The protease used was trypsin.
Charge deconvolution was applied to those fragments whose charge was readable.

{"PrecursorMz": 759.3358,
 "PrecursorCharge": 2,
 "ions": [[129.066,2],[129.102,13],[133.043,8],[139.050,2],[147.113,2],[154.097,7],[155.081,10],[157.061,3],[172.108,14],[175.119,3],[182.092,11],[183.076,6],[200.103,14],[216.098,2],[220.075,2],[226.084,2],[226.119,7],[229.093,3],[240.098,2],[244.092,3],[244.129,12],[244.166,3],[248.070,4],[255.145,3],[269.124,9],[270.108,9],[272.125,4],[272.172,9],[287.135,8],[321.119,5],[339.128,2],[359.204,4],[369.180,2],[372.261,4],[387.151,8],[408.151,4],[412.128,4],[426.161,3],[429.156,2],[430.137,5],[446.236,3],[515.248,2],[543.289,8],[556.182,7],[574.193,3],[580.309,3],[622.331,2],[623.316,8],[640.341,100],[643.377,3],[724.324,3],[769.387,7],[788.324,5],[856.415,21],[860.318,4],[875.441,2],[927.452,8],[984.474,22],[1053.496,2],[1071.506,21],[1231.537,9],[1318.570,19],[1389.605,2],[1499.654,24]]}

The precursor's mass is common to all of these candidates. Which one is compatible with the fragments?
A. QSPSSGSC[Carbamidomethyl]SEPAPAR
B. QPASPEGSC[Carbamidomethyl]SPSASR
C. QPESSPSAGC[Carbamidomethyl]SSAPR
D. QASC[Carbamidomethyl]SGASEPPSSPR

D

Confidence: 99%
Fragment ions: 129.066 = int(GA), 133.043 = imm(C(cam)), 172.108 = a2, 175.119 = y1, 182.092 = b2-H2O, 183.076 = b2-NH3, 200.103 = b2, 216.098 = int(SGA), 220.075 = int(SC[Carbamidomethyl]-CO), 248.070 = int(SC[Carbamidomethyl]), 255.145 = y2-NH3, 269.124 = b3-H2O, 270.108 = b3-NH3, 272.125 = int(PSS), 272.172 = y2, 287.135 = b3, 359.204 = y3, 369.180 = int(PPSS), 429.156 = b4-H2O, 430.137 = b4-NH3, 446.236 = y4, 543.289 = y5, 574.193 = b6-NH3, 622.331 = y6-H2O, 623.316 = y6-NH3, 640.341 = y6, 769.387 = y7, 856.415 = y8, 860.318 = b9-H2O, 927.452 = y9, 984.474 = y10, 1053.496 = y11-H2O, 1071.506 = y11, 1231.537 = y12, 1318.570 = y13, 1389.605 = y14